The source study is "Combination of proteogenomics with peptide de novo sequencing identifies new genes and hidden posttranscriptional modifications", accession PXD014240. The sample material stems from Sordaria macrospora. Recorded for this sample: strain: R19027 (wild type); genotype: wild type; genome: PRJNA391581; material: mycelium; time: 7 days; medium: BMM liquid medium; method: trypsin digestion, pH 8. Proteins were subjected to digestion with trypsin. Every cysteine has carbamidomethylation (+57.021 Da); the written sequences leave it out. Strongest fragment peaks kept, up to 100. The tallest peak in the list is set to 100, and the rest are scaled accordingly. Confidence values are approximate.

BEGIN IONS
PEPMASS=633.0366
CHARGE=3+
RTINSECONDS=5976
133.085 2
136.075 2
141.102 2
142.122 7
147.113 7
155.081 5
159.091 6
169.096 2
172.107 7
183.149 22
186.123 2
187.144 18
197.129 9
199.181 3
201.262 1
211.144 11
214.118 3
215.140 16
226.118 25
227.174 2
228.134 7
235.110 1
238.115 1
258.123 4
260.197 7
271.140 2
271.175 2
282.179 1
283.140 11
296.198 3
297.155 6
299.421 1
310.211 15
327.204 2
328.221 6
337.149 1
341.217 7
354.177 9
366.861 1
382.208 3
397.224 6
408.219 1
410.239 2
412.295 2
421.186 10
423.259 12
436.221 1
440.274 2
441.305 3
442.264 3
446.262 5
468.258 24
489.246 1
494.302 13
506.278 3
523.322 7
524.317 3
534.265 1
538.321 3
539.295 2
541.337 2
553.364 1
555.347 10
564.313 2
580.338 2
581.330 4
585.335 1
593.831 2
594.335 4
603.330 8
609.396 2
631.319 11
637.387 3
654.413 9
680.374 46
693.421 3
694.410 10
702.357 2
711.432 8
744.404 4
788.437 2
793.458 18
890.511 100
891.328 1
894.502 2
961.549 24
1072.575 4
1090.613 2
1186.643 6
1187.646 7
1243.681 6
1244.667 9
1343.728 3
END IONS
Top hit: ITLLNVGPQAPIWAYLK
Est. probability: 99%
PTMs: none
Formula: C92H145N21O22
Monoisotopic mass: 1896.0873 Da
Precursor mass error: +0.4 ppm
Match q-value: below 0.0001
Source protein: F-box domain-containing protein (SMACR_01761, A0A8S9A2V6)
Organism: Sordaria macrospora
Residues the ladder does not order: I1-T2, P8-Q9
Ions assigned:
mz,ion
147.113,y(1)
260.197,y(2)
423.259,y(3)
494.302,y(4)
680.374,y(5)
793.458,y(6)
890.511,y(7)
961.549,y(8)
1186.643,y(10)
593.831,y(10)++
1243.681,y(11)
215.140,b(2)
328.221,b(3)
441.305,b(4)
555.347,b(5)
654.413,b(6)
711.432,b(7)
1072.575,y(9)-NH3
197.129,b(2)-H2O
310.211,b(3)-H2O
538.321,b(5)-NH3
637.387,b(6)-NH3
693.421,b(7)-H2O
694.410,b(7)-NH3
187.144,a(2)
141.102,internal AP-CO
155.081,internal GP
169.096,internal AP
183.149,internal PI-CO
186.123,internal NV-CO
199.181,internal LL-CO
211.144,internal PI
214.118,internal NV
226.118,internal PQ
227.174,internal LL
228.134,internal LN
258.123,internal WA
271.140,internal NVG
282.179,internal API
283.140,internal GPQ
297.155,internal PQA
327.204,internal LNV
341.217,internal LLN
354.177,internal GPQA
382.208,internal VGPQ
397.224,internal PIW
410.239,internal QAPI
421.186,internal WAY
442.264,internal TLLN
468.258,internal APIW
534.265,internal IWAY
631.319,internal PIWAY
744.404,internal PIWAYL
136.075,Y immonium
159.091,W immonium
1187.646,y(10) isotope